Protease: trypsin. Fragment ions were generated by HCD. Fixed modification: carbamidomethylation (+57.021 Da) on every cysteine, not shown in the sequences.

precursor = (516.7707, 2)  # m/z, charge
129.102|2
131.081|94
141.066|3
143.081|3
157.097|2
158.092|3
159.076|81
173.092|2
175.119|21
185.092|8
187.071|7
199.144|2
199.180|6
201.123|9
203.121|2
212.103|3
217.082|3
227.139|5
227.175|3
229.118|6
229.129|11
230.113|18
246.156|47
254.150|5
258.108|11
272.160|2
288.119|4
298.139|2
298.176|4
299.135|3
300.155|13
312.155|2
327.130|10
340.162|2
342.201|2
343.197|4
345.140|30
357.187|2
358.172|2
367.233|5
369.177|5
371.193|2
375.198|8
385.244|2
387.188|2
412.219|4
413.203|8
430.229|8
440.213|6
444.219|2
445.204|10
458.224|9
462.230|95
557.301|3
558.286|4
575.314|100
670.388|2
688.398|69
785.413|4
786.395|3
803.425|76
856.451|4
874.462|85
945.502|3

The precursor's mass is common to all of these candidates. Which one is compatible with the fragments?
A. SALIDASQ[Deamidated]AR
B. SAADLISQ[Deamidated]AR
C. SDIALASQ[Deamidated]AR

Option B: SAADLISQ[Deamidated]AR. b and y ions with a match: 9 for A, 13 for B and 6 for C.

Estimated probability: 99%
Fragment ions:
* 131.081 = a2
* 141.066 = b2-H2O
* 143.081 = internal AA
* 158.092 = y1-NH3
* 159.076 = b2
* 175.119 = y1
* 187.071 = internal AD
* 199.180 = internal LI-CO
* 201.123 = internal IS
* 212.103 = b3-H2O
* 217.082 = internal SQ[Deamidated]
* 227.175 = internal LI
* 229.118 = internal DL
* 229.129 = y2-NH3
* 230.113 = b3
* 246.156 = y2
* 258.108 = internal AAD
* 288.119 = internal SQ[Deamidated]A
* 300.155 = internal ADL
* 327.130 = b4-H2O
* 342.201 = internal DLI
* 345.140 = b4
* 357.187 = y3-H2O
* 358.172 = y3-NH3
* 371.193 = internal AADL
* 375.198 = y3
* 430.229 = a5
* 440.213 = b5-H2O
* 444.219 = y4-H2O
* 445.204 = y4-NH3
* 458.224 = b5
* 462.230 = y4
* 557.301 = y5-H2O
* 558.286 = y5-NH3
* 575.314 = y5
* 670.388 = y6-H2O
* 688.398 = y6
* 785.413 = y7-H2O
* 786.395 = y7-NH3
* 803.425 = y7
* 856.451 = y8-H2O
* 874.462 = y8
* 945.502 = y9